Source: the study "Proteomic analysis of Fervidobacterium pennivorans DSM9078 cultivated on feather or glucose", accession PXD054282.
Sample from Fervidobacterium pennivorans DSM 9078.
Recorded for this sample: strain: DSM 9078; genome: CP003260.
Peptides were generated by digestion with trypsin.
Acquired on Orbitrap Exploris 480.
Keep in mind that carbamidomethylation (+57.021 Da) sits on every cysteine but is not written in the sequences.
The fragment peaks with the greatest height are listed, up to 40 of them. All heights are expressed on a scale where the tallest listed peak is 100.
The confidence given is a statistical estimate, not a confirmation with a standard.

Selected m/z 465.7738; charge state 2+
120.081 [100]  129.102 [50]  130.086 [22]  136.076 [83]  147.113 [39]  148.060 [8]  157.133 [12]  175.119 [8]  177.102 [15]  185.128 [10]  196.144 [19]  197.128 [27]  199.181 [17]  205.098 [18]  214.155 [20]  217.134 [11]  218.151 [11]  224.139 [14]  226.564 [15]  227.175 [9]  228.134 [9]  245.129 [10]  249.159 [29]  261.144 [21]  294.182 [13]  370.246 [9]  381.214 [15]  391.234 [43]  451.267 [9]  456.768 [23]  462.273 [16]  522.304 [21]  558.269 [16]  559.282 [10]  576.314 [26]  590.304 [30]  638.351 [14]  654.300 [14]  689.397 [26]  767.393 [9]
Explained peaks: 147.11 y1; 294.18 y2; 391.23 y3; 462.27 y4; 576.31 y5; 689.40 y6; 129.10 y1-H2O; 130.09 y1-NH3; 559.28 y5-NH3; 224.14 b2-H2O; 451.27 b4-H2O; 522.30 b5-H2O; 214.16 a2; 456.77 p-H2O^2; 199.18 int LI-CO; 217.13 int PF-CO; 227.18 int LI; 228.13 int IN; 245.13 int PF; 120.08 imm(F)
ID: QLINAPFK (99%)
Modified residues: none | Chemical formula: C44H71N11O11 | Theoretical neutral mass: 929.5335 Da | Precursor error: -0.4 ppm | Backbone bonds with an ion: 6 of 7 | Observed mass: 929.533 Da | Order taken from the database: Q1-L2